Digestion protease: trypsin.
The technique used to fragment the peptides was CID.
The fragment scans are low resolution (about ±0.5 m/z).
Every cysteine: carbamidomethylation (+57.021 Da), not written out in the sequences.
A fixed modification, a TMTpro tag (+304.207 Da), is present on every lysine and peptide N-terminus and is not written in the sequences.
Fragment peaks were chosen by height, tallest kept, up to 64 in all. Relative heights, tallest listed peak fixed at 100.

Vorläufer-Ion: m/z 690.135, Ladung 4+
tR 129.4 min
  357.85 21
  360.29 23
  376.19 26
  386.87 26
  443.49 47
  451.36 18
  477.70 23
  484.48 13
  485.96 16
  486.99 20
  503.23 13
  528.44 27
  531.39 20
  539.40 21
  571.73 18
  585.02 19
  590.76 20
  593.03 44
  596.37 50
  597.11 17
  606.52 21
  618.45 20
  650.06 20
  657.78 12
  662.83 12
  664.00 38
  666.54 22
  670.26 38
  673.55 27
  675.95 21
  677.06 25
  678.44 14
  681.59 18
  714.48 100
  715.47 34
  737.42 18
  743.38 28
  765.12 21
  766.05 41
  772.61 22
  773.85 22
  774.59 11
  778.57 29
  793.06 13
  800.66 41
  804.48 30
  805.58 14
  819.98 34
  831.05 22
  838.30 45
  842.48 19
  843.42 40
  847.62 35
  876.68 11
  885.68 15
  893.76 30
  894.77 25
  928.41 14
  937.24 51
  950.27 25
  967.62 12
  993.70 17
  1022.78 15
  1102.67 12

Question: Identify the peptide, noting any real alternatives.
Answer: AIIAVLSTEEQSAGLQQPSGIGQR
How sure: 0.99

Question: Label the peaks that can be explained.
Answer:
y3: 360.29
b1: 376.19
y9(2+): 485.96
y12(2+): 606.52
y13(2+): 650.06
b4: 673.55
y7: 714.48
y7 isotope: 715.47
b5: 772.61
y15(2+): 778.57
b13-H2O(2+): 800.66
b14(2+): 838.30
y8: 842.48
b6: 885.68
y17(2+): 893.76
y18(2+): 937.24
y19(2+): 993.70
b17(2+): 1022.78

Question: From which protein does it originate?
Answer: 3'-5' RNA helicase YTHDC2 (YTHDC2, Q9H6S0), residues 1155 to 1178.